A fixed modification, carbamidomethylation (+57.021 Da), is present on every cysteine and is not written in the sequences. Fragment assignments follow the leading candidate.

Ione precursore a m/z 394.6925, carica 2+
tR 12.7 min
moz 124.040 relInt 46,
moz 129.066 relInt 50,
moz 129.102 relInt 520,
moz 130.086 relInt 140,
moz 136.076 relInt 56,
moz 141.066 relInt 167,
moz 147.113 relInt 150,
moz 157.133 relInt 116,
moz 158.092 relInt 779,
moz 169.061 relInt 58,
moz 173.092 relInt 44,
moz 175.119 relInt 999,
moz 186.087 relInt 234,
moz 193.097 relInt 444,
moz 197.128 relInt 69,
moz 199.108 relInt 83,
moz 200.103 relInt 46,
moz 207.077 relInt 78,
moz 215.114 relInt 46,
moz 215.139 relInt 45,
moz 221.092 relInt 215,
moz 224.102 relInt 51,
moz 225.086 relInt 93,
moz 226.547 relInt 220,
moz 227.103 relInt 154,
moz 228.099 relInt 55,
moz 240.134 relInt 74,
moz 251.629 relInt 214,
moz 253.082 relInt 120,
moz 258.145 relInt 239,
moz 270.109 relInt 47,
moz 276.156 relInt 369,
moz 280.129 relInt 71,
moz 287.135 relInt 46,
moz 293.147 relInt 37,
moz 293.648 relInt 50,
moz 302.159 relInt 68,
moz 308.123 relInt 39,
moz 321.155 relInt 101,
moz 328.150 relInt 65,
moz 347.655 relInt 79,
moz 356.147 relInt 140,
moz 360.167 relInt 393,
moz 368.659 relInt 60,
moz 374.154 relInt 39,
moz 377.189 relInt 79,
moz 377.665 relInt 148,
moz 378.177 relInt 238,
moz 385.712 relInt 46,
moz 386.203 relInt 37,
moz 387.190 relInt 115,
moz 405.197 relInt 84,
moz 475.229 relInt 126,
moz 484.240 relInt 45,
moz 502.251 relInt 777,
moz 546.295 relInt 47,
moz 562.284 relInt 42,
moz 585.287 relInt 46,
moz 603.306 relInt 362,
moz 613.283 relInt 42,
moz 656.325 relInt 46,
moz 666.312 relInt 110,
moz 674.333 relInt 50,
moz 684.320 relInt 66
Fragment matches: 147.113 [y1+], 276.156 [y2+], 405.197 [y3+], 502.251 [y4+], 251.629 [y4++], 674.333 [y6+], 186.087 [b2+], 287.135 [b3+], 129.102 [y1-H2O+], 130.086 [y1-NH3+], 258.145 [y2-H2O+], 387.190 [y3-H2O+], 484.240 [y4-H2O+], 585.287 [y5-H2O+], 293.147 [y5-H2O++], 656.325 [y6-H2O+], 169.061 [b2-NH3+], 270.109 [b3-NH3+], 158.092 [a2+], 328.150 [TPE internal], 356.147 [PEE internal]
Sequence: NATPEEK (prob. 0.99)
Modifications: none
Molecular formula: C32H53N9O14
Monoisotopic mass: 787.3712 Da
Order taken from the database: none

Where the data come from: Sample origin: Fervidobacterium pennivorans DSM 9078. Sample details: strain: DSM 9078; genome: CP003260. The digestion used trypsin. These spectra were measured on Orbitrap Exploris 480.